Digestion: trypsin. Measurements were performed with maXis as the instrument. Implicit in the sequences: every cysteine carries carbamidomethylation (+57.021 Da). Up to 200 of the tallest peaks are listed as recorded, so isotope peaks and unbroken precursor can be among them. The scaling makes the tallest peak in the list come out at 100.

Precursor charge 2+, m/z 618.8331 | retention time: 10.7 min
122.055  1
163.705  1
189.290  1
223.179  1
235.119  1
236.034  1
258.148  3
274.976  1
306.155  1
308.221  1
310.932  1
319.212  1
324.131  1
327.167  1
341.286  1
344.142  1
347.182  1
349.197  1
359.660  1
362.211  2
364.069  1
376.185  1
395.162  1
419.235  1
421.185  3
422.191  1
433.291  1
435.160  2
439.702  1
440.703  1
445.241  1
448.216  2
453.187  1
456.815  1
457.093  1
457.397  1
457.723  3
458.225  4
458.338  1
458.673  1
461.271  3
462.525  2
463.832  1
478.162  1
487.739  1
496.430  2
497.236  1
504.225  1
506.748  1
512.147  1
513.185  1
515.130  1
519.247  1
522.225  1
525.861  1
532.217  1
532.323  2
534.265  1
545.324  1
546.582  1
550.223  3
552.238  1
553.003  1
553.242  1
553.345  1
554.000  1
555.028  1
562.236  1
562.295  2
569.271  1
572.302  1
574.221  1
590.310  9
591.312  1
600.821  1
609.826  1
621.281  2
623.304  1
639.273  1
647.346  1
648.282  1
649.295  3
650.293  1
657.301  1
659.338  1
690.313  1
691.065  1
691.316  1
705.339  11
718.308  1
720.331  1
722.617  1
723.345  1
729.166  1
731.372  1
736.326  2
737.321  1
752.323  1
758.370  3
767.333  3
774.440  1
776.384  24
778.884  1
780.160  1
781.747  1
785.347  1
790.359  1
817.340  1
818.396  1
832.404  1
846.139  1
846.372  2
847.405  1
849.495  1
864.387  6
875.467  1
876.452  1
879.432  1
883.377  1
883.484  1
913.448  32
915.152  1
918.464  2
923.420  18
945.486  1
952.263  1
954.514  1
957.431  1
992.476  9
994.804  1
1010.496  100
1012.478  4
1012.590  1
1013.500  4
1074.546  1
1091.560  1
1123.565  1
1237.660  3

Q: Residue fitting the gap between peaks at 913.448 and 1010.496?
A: Subtraction gives 97.048, which matches the residue mass of proline (P) (97.053).

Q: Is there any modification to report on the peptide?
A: Modified: yes (deamidation on N6).

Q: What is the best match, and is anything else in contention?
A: LLPHAN[Deamidated]EVSQK (confidence 99%)

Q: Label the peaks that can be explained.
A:
- 235.119: int PH
- 258.148: y2-17
- 306.155: int PHA
- 324.131: int HAN[Deamidated]
- 344.142: int N[Deamidated]EV
- 421.185: int PHAN[Deamidated]
- 422.191: int PHAN[Deamidated] iso1
- 448.216: y8-18^2+
- 461.271: y4
- 497.236: y9-17^2+
- 532.323: b5
- 550.223: int PHAN[Deamidated]E
- 562.295: y10^2+
- 572.302: y5-18
- 590.310: y5
- 591.312: y5 iso1
- 609.826: prec-18^2+
- 647.346: b6
- 649.295: int PHAN[Deamidated]EV
- 650.293: int PHAN[Deamidated]EV iso1
- 705.339: y6
- 758.370: b7-18
- 776.384: b7
- 875.467: b8
- 913.448: y8
- 992.476: y9-18
- 1010.496: y9
- 1123.565: y10

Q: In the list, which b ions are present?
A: b5, b6, b7 and b8.

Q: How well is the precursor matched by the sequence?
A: Referenced to the computed m/z of 618.8328, the error is +0.5 ppm.

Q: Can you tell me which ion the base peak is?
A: Peak m/z 1010.496 -> y9: the last 9 residues (PHANEVSQK), charge 1+.

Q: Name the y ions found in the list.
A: y4, y5, y6, y8, y9 and y10.